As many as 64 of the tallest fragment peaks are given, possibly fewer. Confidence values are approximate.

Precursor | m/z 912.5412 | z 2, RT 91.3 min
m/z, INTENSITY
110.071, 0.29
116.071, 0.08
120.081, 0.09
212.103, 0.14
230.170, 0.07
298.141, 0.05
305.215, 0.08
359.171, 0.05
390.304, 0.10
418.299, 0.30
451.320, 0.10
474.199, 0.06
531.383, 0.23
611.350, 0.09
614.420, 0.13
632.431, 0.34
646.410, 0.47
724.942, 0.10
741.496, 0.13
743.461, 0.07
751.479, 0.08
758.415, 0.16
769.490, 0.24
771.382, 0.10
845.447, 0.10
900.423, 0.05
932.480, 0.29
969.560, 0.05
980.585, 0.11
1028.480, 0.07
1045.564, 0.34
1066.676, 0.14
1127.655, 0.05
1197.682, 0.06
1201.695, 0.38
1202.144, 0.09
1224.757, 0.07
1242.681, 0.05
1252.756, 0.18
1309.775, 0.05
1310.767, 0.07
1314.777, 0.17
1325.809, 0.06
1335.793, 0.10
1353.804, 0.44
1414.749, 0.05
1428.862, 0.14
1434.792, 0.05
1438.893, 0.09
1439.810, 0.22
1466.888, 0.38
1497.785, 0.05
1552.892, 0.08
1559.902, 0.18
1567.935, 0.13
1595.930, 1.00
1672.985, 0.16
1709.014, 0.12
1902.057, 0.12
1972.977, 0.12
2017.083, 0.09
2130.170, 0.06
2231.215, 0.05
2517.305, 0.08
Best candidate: [+304.2071]-IK[+304.2071]SEWTLELP
Reliability: secure
PTMs: a TMTpro tag on the N-terminus and a TMTpro tag on K2; Chemical formula: C73[13C]14H140N14[15N]4O23; Monoisotopic mass: 1823.0690 Da; Bonds covered: 7 of 9; Order not shown by the fragments: K2-E4
Matched peaks: y1 116.071, y6 758.415, b1 418.299, b4 1066.676, b5 1252.756, b6 1353.804, b7 1466.888, b8 1595.930, b9 1709.014, b6-H2O 1335.793, b7-H2O^2+ 724.942, a1 390.304, a5 1224.757, a6 1325.809, a7 1438.893, a8 1567.935, whole tag 305.215

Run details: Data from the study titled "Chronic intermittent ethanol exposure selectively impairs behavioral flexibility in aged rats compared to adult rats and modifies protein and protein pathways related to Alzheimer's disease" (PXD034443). The sample derives from Rattus norvegicus. Experimental condition: material: hippocampus; time: young adult (8 weeks old at start); tmt mix: ethanol gavage and water gavage rats; fraction: 10. Digest: trypsin. Data were collected on Q Exactive HF.